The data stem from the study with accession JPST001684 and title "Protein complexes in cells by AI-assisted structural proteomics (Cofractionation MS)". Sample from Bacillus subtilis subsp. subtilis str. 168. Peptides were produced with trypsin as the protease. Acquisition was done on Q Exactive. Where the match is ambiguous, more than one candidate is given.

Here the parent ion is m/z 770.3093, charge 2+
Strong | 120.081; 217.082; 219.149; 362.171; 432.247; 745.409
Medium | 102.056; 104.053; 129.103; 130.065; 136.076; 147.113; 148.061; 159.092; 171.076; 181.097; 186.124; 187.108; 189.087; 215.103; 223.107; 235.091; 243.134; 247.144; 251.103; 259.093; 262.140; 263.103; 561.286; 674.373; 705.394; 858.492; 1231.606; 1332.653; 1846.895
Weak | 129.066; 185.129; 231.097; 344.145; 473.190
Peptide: not identified